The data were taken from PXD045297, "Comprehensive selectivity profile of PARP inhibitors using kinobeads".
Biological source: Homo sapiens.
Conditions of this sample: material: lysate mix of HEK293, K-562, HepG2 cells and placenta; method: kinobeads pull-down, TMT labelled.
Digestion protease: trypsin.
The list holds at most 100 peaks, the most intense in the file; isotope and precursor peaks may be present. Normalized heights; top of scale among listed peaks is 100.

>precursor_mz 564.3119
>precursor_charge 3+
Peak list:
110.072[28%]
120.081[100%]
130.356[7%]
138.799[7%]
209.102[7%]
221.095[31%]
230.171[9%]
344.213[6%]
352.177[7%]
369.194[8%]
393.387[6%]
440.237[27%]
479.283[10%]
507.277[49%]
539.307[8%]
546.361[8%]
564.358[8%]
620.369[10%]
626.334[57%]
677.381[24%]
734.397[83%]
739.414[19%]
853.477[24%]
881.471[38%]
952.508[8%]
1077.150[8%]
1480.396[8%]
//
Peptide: (tmt)-NYLGGFALSVAHGR (firm, 99%)
Modifications: a TMT 6/10/11-plex tag on the N-terminus
Elemental formula: C74[13C]4H120N21[15N]O20
Cleavages seen: 11 of 13
Protein: Tyrosine-protein kinase SYK (SYK, P43405)
Taxon: Homo sapiens
Peak annotations: 120.081 imm F, 734.397 b5, 626.334 y6, 507.277 b2, 881.471 b6, 110.072 imm H, 440.237 y4, 677.381 b4, 853.477 a6, 739.414 y7, 620.369 b3, 479.283 a2, 230.171 tag ion, 369.194 y3, 539.307 y5, 952.508 b7, 352.177 y3-NH3, 209.102 AH internal, 344.213 b1